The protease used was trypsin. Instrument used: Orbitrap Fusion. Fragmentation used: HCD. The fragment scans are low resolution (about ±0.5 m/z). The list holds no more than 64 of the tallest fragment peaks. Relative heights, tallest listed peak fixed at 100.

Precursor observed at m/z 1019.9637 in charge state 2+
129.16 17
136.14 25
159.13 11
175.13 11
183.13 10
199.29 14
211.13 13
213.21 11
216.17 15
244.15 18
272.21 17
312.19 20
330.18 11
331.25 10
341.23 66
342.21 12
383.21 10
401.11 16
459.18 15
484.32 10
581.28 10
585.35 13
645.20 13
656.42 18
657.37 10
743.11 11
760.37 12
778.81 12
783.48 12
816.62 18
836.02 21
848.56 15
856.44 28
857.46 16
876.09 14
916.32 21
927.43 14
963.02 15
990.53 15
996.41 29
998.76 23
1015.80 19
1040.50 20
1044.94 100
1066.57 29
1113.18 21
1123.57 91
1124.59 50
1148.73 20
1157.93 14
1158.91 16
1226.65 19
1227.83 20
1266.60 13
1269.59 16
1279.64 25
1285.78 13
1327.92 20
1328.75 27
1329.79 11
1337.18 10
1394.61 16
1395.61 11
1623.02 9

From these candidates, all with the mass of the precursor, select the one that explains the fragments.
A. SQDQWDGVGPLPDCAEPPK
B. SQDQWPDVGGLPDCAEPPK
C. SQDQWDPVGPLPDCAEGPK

Candidate A: SQDQWDGVGPLPDCAEPPK.

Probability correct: 99%
Labelled peaks: {"1123.57": "y11", "341.23": "y3", "1124.59": "y11 M+1", "1066.57": "y10", "856.44": "y8", "1279.64": "y13", "916.32": "b8", "244.15": "y2", "129.16": "y1-18", "857.46": "y8 M+1", "1394.61": "y14", "459.18": "b4", "216.17": "b2", "645.20": "b5", "760.37": "b6", "159.13": "immonium W"}